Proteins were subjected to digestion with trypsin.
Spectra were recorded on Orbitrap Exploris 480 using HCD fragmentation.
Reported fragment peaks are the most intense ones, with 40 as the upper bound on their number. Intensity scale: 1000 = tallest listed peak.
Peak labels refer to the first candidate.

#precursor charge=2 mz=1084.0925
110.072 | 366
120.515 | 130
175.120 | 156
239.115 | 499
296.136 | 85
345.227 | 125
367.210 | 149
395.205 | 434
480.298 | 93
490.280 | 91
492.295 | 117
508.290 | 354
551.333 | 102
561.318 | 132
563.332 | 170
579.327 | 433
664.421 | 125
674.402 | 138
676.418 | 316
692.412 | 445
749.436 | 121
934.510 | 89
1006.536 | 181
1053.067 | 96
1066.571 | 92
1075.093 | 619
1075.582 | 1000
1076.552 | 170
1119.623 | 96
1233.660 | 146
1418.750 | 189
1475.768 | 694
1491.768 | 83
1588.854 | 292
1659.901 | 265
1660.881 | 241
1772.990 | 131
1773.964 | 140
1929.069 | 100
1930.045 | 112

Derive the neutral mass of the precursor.
Taking the proton mass 1.00728 off the m/z and then multiplying by 2 gives 2166.170 Da.

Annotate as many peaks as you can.
175.12	y(1)+
345.23	y(3)+
492.30	y(4)+
563.33	y(5)+
676.42	y(6)+
1006.54	y(9)+
1119.62	y(10)+
1233.66	y(11)+
1418.75	y(13)+
1475.77	y(14)+
1588.85	y(15)+
1659.90	y(16)+
1772.99	y(17)+
1929.07	y(19)+
239.12	b(2)+
296.14	b(3)+
395.21	b(4)+
508.29	b(5)+
579.33	b(6)+
692.41	b(7)+
749.44	b(8)+
934.51	b(10)+
1491.77	b(15)+
490.28	b(5)-H2O+
561.32	b(6)-H2O+
674.40	b(7)-H2O+
367.21	a(4)+
480.30	a(5)+
551.33	a(6)+
664.42	a(7)+
1075.09	prec-H2O++
1075.58	prec-NH3++
110.07	imm H

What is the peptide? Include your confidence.
HTGVLALGGQNLTNDIAFGLR - almost certain, 99%

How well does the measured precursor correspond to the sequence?
Error in ppm: +7.3 (calculated m/z 1084.0846).

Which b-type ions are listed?
b2, b3, b4, b5, b6, b7, b8, b10 and b15.

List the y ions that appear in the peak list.
y1, y3, y4, y5, y6, y9, y10, y11, y13, y14, y15, y16, y17 and y19.